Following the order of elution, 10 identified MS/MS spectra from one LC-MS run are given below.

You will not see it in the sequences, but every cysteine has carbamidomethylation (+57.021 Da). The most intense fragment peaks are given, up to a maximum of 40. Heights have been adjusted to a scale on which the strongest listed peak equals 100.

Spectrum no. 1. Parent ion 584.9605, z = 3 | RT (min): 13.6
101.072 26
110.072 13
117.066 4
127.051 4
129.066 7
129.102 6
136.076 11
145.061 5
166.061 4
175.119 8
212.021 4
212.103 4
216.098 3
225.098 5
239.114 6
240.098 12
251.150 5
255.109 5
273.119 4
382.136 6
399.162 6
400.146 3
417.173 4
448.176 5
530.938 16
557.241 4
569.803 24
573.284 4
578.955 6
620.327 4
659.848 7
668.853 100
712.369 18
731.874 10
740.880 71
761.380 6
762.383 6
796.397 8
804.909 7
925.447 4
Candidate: GSQGSPTPTRAPASGPER
Match confidence: 90%
Peaks accounted for:
668.853: y13^2
740.880: y15^2
101.072: imm Q
569.803: y11^2
712.369: y14^2
731.874: y15-18^2
796.397: y16-17^2
175.119: y1
804.909: y16^2
659.848: y13-18^2
578.955: p-18^3
399.162: b5-18
145.061: b2
255.109: b3-18
620.327: y12^2
127.051: b2-18
417.173: b5
273.119: b3
117.066: a2
400.146: b5-17
216.098: internal SQ

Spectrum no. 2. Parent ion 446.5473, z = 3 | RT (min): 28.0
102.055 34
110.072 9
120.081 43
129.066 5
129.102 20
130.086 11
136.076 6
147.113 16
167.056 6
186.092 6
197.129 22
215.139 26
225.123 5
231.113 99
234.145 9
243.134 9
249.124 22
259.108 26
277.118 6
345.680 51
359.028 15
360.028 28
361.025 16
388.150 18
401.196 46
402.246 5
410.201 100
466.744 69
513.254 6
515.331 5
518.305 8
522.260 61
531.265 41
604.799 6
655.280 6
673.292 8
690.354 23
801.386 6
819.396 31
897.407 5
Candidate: EFEIEGDRGASK
Match confidence: 99%
Peaks accounted for:
410.201: y8^2
466.744: y9^2
522.260: y10-18^2
345.680: y7^2
401.196: y8-18^2
120.081: imm F
531.265: y10^2
102.055: a1
819.396: y8
215.139: internal EI-28
259.108: b2-18
690.354: y7
249.124: a2
129.102: y1-18
388.150: b3-18
147.113: y1
130.086: y1-17
243.134: internal EI
234.145: y2
518.305: y5
604.799: y11^2
801.386: y8-18
277.118: b2
129.066: internal GA
225.123: internal EI-18

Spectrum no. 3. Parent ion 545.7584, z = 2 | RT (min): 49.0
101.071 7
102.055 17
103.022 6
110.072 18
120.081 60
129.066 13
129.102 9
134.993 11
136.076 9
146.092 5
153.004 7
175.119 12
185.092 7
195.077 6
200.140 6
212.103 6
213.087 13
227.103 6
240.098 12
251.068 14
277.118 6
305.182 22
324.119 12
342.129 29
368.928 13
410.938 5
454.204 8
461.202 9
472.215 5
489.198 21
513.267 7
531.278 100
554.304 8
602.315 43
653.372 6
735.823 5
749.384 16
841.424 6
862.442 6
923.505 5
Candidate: (pyro)-QTEFAPETGK
Match confidence: 99%
Peaks accounted for:
531.278: y5
120.081: imm F
602.315: y6
342.129: b3
305.182: y3
489.198: b4
102.055: imm E
749.384: y7
213.087: b2
324.119: b3-18
129.102: y1-18
461.202: a4
185.092: a2
101.071: imm Q
513.267: y5-18
277.118: internal EF
227.103: internal PE
195.077: b2-18

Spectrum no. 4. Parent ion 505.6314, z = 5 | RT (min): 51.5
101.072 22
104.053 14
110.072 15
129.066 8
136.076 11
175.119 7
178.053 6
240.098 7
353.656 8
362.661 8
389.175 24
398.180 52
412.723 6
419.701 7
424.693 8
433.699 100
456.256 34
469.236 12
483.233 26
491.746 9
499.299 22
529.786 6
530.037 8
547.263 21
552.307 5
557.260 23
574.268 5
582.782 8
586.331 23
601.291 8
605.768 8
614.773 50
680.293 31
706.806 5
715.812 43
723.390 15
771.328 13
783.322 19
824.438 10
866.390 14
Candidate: HSGGHFTAAVQAMDCETHSPQVR with an M+1 precursor
Match confidence: 90%
Peaks accounted for:
433.699: b9^2
398.180: b8^2
614.773: y10^2
715.812: y12^2
680.293: y11^2
483.233: b10^2
389.175: b8-18^2
557.260: y9^2
586.331: y5
499.299: y4
101.072: imm Q
547.263: b11^2
723.390: y6
110.072: imm H
104.053: imm M
866.390: b9
771.328: y13-17^2
824.438: y7
353.656: b7-18^2
424.693: b9-18^2
362.661: b7^2
582.782: b12^2
605.768: y10-18^2
175.119: y1
412.723: y7^2
574.268: b12-17^2
706.806: y12-18^2

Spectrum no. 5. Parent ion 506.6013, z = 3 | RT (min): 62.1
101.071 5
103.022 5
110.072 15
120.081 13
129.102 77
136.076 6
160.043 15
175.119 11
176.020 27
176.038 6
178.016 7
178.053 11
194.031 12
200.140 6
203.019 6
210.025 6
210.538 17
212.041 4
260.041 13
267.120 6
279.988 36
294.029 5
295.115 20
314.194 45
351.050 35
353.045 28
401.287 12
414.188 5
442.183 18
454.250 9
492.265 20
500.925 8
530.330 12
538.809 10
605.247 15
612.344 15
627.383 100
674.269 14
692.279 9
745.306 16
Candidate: (carb)-GGHFYSAKPEILR
Match confidence: 99%
Peaks accounted for:
627.383: y5
314.194: y5^2
295.115: b3
442.183: b4
745.306: b7-18
110.072: imm H
605.247: b5
612.344: y10^2
674.269: b6-18
120.081: imm F
401.287: y3
530.330: y4
175.119: y1
538.809: y9^2
454.250: y11^3
692.279: b6
500.925: p-17^3
136.076: imm Y
200.140: internal AK
267.120: a3
414.188: a4

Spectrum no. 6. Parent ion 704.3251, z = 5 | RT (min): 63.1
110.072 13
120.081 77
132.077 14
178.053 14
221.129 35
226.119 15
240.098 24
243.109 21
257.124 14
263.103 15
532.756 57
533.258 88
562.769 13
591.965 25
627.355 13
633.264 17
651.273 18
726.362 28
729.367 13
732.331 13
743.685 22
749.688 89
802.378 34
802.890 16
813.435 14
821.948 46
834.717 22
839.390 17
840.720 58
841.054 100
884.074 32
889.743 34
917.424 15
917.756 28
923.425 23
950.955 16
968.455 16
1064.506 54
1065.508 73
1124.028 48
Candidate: NQGYSTVTFDGTPSYGHTPSHHAAQFPNHSFK
Match confidence: 90%
Peaks accounted for:
841.054: y23^3 M+1
749.688: y20^3
120.081: imm F
840.720: y23^3
1124.028: y20^2
889.743: y24^3
802.378: y22^3
923.425: y25^3
243.109: b2
651.273: b6
633.264: b6-18
802.890: y14^2
732.331: b7-18
110.072: imm H
729.367: y6

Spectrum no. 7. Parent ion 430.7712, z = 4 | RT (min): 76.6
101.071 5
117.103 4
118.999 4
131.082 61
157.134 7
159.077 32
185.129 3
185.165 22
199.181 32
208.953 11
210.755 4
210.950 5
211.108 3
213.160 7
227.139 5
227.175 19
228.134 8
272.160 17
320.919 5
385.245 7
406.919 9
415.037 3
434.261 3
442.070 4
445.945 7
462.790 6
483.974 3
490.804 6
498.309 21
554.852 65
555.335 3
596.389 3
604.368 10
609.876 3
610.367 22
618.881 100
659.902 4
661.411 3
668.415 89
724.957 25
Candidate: SALLVQLATARPRPVK
Match confidence: 99%
Peaks accounted for:
618.881: y11^2
668.415: y12^2
554.852: y10^2
131.082: a2
159.077: b2
199.181: internal LL-28
724.957: y13^2
185.165: internal LV-28
610.367: y11-17^2
498.309: y9^2
227.175: internal LL
272.160: b3
228.134: internal VQ
157.134: internal AL-28
445.945: y12^3
213.160: internal LV
385.245: b4
462.790: y8^2
101.071: imm Q
659.902: y12-17^2
609.876: y11-18^2
185.129: internal AL
596.389: y5

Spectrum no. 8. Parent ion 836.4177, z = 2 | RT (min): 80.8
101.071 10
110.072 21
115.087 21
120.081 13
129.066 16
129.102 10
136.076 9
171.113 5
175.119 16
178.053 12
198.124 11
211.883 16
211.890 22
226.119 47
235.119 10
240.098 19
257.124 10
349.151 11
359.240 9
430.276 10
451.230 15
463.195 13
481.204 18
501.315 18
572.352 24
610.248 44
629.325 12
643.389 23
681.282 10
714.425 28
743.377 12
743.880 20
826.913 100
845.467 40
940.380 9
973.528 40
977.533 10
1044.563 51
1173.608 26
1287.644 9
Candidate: QGPTNEAQMAAAAALAR with an M+1 precursor
Match confidence: 85%
Peaks accounted for:
826.913: p-18^2
1044.563: y11
610.248: b6-17
845.467: y9
973.528: y10
714.425: y8
1173.608: y12
572.352: y6
643.389: y7
743.880: y15^2 M+1
501.315: y5
481.204: b5-17
175.119: y1
743.377: y15^2
101.071: a1
430.276: y4
681.282: b7-17
1287.644: y13
359.240: y3
940.380: b9-17

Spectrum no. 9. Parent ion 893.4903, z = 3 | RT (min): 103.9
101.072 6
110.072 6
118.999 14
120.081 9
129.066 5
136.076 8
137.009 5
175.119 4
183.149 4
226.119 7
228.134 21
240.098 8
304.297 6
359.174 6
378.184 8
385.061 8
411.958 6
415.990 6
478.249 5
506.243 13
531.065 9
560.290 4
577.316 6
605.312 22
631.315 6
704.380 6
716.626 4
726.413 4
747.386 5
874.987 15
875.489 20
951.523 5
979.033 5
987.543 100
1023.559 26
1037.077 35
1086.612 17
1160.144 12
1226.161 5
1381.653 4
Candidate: GAVMFVVPQPVVQSSKPPVVSPNGTR with an M+1 precursor
Match confidence: 90%
Peaks accounted for:
987.543: y19^2
1037.077: y20^2
1023.559: y10
605.312: b6
228.134: b3
875.489: y17^2 M+1
1086.612: y21^2
874.987: y17^2
506.243: b5
1160.144: y22^2
120.081: imm F
378.184: internal VMF
226.119: internal PQ
704.380: b7
577.316: a6
631.315: y6
101.072: a2
359.174: b4
478.249: a5
129.066: b2
979.033: y19-17^2
175.119: y1

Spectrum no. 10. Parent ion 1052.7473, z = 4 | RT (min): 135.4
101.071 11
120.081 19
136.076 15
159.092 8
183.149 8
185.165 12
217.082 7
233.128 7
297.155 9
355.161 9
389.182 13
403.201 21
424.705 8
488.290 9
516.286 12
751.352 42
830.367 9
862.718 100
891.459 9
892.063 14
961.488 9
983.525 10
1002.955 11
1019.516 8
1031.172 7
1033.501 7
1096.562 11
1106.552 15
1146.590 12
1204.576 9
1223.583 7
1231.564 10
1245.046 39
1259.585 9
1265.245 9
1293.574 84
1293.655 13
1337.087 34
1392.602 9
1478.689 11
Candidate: IASMLPEQLYFLQSPPEEEPEYHPDASAQESFAVSNR with an M+1 precursor
Match confidence: 85%
Peaks accounted for:
862.718: y23^3
1293.574: y23^2
1245.046: y22^2
1337.087: y24^2
403.201: b4
120.081: imm F
136.076: imm Y
1293.655: b11
516.286: b5
1146.590: b10
1002.955: y18^2
1478.689: y14
101.071: imm Q
983.525: b9
488.290: a5
830.367: y22^3
1392.602: y25-17^2
355.161: internal PEQ
217.082: internal ES

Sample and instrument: Sample species: Homo sapiens. Deep site-specific mapping of SUMO2/3 acceptor lysines in human U2OS cells using a lysine-deficient (K0) SUMO enrichment strategy, with analysis of co-modification by phosphorylation and other PTMs. Replicate preparations in several series were analysed both unfractionated and as peptide fractions. Conditions of this sample: strain: U2OS; material: cells; method: Q Exactive HF. The digest was prepared with trypsin. The technique used to fragment the peptides was HCD.